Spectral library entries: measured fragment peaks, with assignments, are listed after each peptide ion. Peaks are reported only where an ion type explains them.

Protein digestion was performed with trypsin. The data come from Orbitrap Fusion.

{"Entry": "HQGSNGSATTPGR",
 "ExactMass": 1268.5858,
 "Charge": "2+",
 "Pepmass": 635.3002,
 "peak_list": {"175.118": [7, "y1"],"248.114": [14, "b2-H2O"],"249.098": [43, "b2-NH3"],"266.124": [100, "b2"],"305.135": [7, "b3-H2O"],"312.167": [9, "y3-NH3"],"329.193": [31, "y3"],"430.241": [11, "y4"],"531.287": [12, "y5"],"557.763": [7, "y12-H2O++"],"558.259": [36, "y12-NH3++"],"566.770": [9, "y12++"],"602.325": [12, "y6"],"626.298": [13, "prec-H2O++"],"626.788": [62, "prec-NH3++"],"689.357": [12, "y7"],"746.379": [71, "y8"],"924.380": [7, "b10-NH3"],"987.453": [7, "y11-NH3"],"1004.473": [44, "y11"],"1115.513": [7, "y12-NH3"],"1132.531": [10, "y12"]}}
Estimated confidence: 99%

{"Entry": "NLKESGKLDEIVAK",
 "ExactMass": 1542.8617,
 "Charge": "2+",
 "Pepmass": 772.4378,
 "peak_list": {"147.112": [15, "y1"],"200.139": [61, "a2"],"218.149": [54, "y2"],"228.133": [27, "b2"],"317.216": [32, "y3"],"430.304": [16, "y4"],"485.269": [29, "b4"],"557.786": [14, "b10++"],"559.344": [18, "y5"],"649.860": [22, "y12-H2O++"],"658.874": [100, "y12++"],"715.412": [20, "y13++"],"763.927": [88, "prec-NH3++"],"787.453": [18, "y7"],"972.574": [24, "y9"],"985.526": [27, "b9"],"1059.603": [56, "y10"],"1170.625": [21, "y11-H2O"],"1188.645": [90, "y11"],"1316.743": [19, "y12"],"1326.717": [23, "b12"]}}
Estimated confidence: 99%

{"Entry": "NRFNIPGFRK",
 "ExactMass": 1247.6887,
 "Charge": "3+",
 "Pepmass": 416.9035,
 "peak_list": {"120.080": [13, "Imm-F"],"129.102": [7, "y1-H2O"],"130.086": [2, "y1-NH3"],"147.112": [3, "y1"],"155.081": [2, "internal-PG"],"254.124": [3, "b2-NH3"],"266.635": [3, "b4++"],"271.151": [7, "b2"],"302.682": [29, "y5++"],"450.282": [3, "y3"],"458.250": [4, "internal-PGFR"],"490.272": [3, "y4-NH3"],"504.267": [11, "a4"],"507.304": [22, "y4"],"515.236": [5, "b4-NH3"],"532.263": [100, "b4"],"587.329": [6, "y5-NH3"],"604.356": [81, "y5"],"617.352": [21, "a5"],"645.347": [11, "b5"]}}
Estimated confidence: 99%

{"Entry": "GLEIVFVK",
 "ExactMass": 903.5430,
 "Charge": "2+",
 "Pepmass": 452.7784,
 "peak_list": {"102.055": [6, "Imm-E"],"120.080": [10, "Imm-F"],"129.102": [10, "y1-H2O"],"130.086": [5, "y1-NH3"],"143.117": [100, "a2"],"147.112": [12, "y1"],"171.112": [31, "b2"],"215.139": [5, "internal-LE-CO"],"219.149": [4, "internal-VF-CO"],"243.133": [7, "internal-LE"],"246.181": [15, "y2"],"247.143": [4, "internal-VF"],"300.155": [7, "b3"],"324.193": [7, "internal-EIV-H2O"],"342.203": [8, "internal-EIV"],"360.227": [8, "internal-IVF"],"393.250": [25, "y3"],"489.272": [7, "internal-EIVF"],"492.319": [17, "y4"],"605.404": [21, "y5"],"716.431": [8, "y6-H2O"],"734.444": [50, "y6"]}}
Estimated confidence: 99%